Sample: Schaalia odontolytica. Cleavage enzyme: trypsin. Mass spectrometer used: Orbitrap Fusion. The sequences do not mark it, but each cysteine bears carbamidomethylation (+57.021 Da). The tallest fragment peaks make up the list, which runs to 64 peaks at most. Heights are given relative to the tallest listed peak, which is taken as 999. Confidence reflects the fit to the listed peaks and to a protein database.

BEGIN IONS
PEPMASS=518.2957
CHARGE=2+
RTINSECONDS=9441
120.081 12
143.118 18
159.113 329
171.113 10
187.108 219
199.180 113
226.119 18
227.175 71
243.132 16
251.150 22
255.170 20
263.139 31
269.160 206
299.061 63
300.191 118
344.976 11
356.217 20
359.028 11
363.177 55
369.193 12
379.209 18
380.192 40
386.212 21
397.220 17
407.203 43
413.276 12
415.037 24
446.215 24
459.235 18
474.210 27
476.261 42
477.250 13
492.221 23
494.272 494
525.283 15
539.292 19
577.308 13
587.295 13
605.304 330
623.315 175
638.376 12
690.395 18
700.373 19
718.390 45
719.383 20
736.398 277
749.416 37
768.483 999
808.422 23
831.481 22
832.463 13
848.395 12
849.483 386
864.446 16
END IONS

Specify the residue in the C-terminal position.
Leucine or isoleucine, L/I.

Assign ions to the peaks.
a2	159.11
b2	187.11
int(LL-28)	199.18
int(PQ)	226.12
int(LL)	227.18
int(LE)	243.13
y2-18	251.15
y2	269.16
b3	300.19
int(LLE)	356.22
int(PQH)	363.18
y3-18	379.21
y3-17	380.19
y3	397.22
b4	413.28
y4-18	476.26
y4-17	477.25
int(EPQH)	492.22
y4	494.27
y5-18	605.30
y5	623.32
y6-18	718.39
y6	736.40
b7-18	749.42
y7-17	832.46
y7	849.48

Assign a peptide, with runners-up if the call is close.
SVLLEPQHL (very high, 99%)

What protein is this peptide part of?
Nucleoside diphosphate kinase (ndkA, A0A0V8RRB2), residues 5 to 13.

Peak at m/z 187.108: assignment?
For m/z 187.108, the assignment is b2: the first 2 residues (SV), charge 1+.

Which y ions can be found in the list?
y2, y3, y4, y5, y6 and y7.

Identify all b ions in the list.
b2, b3 and b4.